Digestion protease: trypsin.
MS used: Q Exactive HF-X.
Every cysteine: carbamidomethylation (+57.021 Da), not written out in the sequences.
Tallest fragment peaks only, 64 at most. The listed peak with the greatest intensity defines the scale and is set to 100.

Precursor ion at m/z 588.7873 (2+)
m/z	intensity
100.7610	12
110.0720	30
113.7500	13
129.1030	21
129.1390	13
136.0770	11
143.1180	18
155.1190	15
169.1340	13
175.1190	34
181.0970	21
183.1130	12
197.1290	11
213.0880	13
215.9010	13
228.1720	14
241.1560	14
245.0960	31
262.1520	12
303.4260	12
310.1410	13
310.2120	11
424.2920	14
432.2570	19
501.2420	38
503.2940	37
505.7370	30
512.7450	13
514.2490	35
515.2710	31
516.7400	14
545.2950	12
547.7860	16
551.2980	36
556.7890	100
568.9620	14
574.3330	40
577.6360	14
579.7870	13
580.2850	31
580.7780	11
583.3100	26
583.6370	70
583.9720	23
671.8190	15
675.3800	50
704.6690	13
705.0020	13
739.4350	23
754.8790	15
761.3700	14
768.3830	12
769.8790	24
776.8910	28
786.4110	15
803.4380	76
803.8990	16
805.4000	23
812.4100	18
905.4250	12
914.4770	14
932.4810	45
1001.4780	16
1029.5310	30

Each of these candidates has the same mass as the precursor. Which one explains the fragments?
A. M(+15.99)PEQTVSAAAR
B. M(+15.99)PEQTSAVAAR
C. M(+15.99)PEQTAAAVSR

C, which is M(+15.99)PEQTAAAVSR. Compare the matched b and y ions: 8 for A, 8 for B and 11 for C.

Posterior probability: 99%
Fragment ions: {"y1": 175.1190, "b2-CH4SO": 181.0970, "b2": 245.0960, "y2": 262.1520, "b3-CH4SO": 310.1410, "y4": 432.2570, "y5": 503.2940, "y10²⁺": 515.2710, "precursor-CH4SO²⁺": 556.7890, "y6": 574.3330, "precursor-H2O²⁺": 579.7870, "y7": 675.3800, "y8-NH3": 786.4110, "y8": 803.4380, "y9-H2O": 914.4770, "y9": 932.4810, "y10": 1029.5310}